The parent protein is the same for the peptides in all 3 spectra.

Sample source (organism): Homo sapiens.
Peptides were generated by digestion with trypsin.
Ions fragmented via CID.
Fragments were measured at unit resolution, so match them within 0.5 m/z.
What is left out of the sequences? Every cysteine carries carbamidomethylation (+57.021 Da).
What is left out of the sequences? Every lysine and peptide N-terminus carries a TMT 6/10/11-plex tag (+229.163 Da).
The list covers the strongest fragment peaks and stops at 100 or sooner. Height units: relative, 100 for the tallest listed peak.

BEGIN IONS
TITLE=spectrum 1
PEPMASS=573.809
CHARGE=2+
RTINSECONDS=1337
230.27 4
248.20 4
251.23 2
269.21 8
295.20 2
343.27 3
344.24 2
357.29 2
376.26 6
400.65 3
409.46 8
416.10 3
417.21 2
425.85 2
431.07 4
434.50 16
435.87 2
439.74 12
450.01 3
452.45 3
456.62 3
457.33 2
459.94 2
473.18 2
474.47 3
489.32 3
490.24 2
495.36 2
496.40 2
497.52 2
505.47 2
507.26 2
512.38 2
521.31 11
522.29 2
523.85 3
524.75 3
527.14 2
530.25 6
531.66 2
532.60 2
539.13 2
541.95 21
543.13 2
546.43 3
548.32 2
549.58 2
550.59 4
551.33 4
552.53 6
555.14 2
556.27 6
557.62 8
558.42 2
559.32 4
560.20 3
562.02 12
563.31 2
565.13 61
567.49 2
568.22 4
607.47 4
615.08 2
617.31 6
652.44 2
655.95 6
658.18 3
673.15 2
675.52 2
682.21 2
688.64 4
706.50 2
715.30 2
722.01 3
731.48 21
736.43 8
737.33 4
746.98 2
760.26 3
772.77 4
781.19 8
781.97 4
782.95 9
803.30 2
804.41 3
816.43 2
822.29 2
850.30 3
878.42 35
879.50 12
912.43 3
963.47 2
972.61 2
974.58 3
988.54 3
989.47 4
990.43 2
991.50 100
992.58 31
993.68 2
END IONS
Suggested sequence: NSVSNFLH
P(correct): 0.99
Close rivals: -
Peak annotations: y2 at 269.21 | y3 at 416.10 | p-H2O++ at 565.13 | b5 at 731.48 | b6 at 878.42 | b6 M+1 at 879.50 | a7 at 963.47 | b7-NH3 at 974.58 | b7 at 991.50 | b7 M+1 at 992.58

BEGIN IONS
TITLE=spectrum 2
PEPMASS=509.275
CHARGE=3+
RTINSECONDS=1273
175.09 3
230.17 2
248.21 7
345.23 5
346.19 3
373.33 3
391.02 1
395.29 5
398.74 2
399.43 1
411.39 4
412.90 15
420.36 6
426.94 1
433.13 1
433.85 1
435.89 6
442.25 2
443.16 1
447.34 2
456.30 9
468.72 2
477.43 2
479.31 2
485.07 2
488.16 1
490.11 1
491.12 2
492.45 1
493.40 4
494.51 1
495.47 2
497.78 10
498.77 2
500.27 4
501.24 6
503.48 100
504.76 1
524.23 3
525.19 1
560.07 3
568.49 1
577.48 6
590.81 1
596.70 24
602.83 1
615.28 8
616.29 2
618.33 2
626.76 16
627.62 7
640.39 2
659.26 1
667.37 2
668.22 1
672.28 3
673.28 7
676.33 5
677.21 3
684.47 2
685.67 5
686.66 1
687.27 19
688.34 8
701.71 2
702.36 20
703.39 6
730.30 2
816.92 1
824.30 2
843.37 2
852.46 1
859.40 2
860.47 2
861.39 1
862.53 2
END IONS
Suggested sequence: FFYHSNQVVR
P(correct): 0.99
Close rivals: -
Peak annotations: y1 at 175.09 | y3 at 373.33 | b4++ at 412.90 | y7++ at 420.36 | b5++ at 456.30 | y4 at 501.24 | p-H2O+++ at 503.48 | b2 at 524.23 | b2 M+1 at 525.19 | b7++ at 577.48 | y5 at 615.28 | y5 M+1 at 616.29 | b8++ at 626.76 | b9++ at 676.33 | b3 at 687.27 | b3 M+1 at 688.34 | y6 at 702.36 | y6 M+1 at 703.39

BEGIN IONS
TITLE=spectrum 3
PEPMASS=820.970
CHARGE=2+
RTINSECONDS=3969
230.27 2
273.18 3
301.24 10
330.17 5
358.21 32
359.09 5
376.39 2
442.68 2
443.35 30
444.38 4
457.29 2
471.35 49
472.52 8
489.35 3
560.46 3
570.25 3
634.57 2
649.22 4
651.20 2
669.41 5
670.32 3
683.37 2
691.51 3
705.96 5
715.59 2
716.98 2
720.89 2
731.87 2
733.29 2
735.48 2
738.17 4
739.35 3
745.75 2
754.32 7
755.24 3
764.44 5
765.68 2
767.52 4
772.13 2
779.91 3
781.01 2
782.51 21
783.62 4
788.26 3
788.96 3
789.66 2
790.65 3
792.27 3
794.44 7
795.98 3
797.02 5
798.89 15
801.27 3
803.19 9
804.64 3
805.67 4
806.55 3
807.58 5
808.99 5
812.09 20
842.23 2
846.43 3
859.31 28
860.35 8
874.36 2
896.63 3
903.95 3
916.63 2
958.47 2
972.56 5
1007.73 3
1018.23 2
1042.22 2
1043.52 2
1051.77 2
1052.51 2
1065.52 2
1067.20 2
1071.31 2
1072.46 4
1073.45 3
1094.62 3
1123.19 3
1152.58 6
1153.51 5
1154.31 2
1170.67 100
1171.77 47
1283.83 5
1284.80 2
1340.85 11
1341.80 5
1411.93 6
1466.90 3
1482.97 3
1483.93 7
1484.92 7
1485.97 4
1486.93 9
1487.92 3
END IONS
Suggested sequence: AGIPTLPWSGSGLR
P(correct): 0.99
Close rivals: -
Peak annotations: a1 at 273.18 | b1 at 301.24 | a2 at 330.17 | b2 at 358.21 | b2 M+1 at 359.09 | a3 at 443.35 | b3 at 471.35 | b3 M+1 at 472.52 | y5 at 489.35 | b5 at 669.41 | b5 M+1 at 670.32 | b6-H2O at 764.44 | b6 at 782.51 | b6 M+1 at 783.62 | p-H2O++ at 812.09 | y8 at 859.31 | y8 M+1 at 860.35 | y9 at 972.56 | y11 at 1170.67 | y11 M+1 at 1171.77 | y12 at 1283.83 | y12 M+1 at 1284.80 | y13 at 1340.85 | y13 M+1 at 1341.80 | b13 at 1466.90

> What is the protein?
Acetyl-CoA carboxylase 1 (ACACA, Q13085).